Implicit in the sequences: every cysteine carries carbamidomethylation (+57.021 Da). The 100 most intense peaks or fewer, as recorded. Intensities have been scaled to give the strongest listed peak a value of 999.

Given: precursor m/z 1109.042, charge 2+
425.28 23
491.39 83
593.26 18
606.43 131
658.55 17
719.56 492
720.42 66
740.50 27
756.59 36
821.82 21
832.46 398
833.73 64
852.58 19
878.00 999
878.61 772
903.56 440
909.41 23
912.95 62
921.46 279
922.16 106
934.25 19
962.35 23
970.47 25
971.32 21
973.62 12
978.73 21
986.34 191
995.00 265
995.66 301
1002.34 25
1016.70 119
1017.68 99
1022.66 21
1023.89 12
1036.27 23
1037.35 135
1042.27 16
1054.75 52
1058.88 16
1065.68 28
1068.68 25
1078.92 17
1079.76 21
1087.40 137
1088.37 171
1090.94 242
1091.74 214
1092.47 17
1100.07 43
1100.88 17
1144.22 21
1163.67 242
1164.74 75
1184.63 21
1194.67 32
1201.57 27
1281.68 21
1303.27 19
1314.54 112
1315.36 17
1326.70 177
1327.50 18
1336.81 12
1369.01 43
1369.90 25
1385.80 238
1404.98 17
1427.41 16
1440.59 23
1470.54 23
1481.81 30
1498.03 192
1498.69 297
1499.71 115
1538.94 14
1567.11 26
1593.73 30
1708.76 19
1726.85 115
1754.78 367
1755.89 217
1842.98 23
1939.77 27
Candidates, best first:
1. VEFSPCGNYFLAILDNVMK | firm
Explained intensity: 63%; From protein: Eukaryotic translation initiation factor 3 subunit I (TIF34, P40217); Taxon: Saccharomyces cerevisiae; Measured neutral mass: 2216.069 Da; Residues the ladder does not order: V1-E2, P5-C6, G7-N8, N16-K19
Ion assignments: 491.39 = y4; 606.43 = y5; 719.56 = y6; 832.46 = y7; 903.56 = y8; 1016.70 = y9; 1163.67 = y10; 1326.70 = y11; 1498.03 = y13; 1754.78 = y15; 878.00 = y15^2; 921.46 = y16^2; 995.00 = y17^2; 1201.57 = b10; 1314.54 = b11; 1385.80 = b12; 1498.69 = b13; 1726.85 = b15; 740.50 = y13-H2O^2; 1037.35 = b9-NH3; 1184.63 = b10-NH3; 1481.81 = b13-NH3; 1593.73 = b14-H2O; 1100.07 = parent-H2O^2; 1164.74 = y10+i; 1315.36 = b11+i; 1499.71 = b13+i; 1755.89 = y15+i

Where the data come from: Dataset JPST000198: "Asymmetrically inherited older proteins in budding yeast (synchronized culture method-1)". Source species: Saccharomyces cerevisiae. Peptides were generated by digestion with trypsin. Analysis was carried out on LTQ Orbitrap. Fragment tolerance: 0.5 m/z.